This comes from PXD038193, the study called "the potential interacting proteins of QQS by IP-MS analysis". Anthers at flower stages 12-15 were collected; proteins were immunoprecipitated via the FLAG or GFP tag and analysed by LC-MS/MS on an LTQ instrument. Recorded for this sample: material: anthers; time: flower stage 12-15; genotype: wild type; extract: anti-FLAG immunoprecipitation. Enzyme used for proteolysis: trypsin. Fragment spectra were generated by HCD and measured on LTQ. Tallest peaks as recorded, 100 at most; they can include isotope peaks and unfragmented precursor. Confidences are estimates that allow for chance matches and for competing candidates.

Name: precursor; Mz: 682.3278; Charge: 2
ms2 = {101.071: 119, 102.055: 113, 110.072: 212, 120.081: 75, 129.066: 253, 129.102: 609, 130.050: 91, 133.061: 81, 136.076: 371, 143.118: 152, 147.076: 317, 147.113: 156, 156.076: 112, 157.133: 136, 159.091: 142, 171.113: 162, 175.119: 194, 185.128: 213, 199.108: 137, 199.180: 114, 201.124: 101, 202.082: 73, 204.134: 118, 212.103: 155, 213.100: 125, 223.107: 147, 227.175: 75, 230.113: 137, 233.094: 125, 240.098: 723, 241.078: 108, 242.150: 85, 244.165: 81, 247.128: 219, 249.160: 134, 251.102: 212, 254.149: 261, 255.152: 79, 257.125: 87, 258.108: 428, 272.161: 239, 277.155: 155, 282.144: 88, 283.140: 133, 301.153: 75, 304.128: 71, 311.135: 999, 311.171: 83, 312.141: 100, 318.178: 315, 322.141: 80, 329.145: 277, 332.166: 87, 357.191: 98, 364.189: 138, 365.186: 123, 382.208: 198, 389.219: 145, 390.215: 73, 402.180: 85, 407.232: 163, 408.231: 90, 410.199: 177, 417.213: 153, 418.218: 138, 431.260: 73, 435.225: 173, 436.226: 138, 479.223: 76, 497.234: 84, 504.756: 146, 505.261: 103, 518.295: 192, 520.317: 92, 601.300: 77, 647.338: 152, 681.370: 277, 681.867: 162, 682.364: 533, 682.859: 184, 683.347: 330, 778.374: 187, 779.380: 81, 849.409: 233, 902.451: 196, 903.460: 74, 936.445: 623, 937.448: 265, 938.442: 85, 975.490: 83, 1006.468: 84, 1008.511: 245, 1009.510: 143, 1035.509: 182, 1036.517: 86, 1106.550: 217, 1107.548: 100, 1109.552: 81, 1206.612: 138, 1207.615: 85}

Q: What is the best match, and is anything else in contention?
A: EQAVSAMESINGK, probability 0.99

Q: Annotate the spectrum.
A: {"101.071": "imm. Q", "102.055": "a1", "129.102": "y1-H2O", "147.113": "y1", "204.134": "y2", "230.113": "a2", "240.098": "b2-H2O", "241.078": "b2-NH3", "258.108": "b2", "301.153": "a3", "311.135": "b3-H2O", "312.141": "b3-H2O+i", "318.178": "y3", "329.145": "b3", "410.199": "b4-H2O", "431.260": "y4", "497.234": "b5-H2O", "518.295": "y5", "647.338": "y6", "778.374": "y7", "779.380": "y7+i", "849.409": "y8", "936.445": "y9", "937.448": "y9+i", "1035.509": "y10", "1036.517": "y10+i", "1106.550": "y11", "1107.548": "y11+i"}

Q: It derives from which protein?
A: RNA-binding protein BRN1 (BRN1, Q8LFS6), residues 157 to 169; the same sequence is also encoded elsewhere (other genes: 2).

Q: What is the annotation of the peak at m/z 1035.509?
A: The ion y10 accounts for m/z 1035.509: the last 10 residues (VSAMESINGK), charge 1+.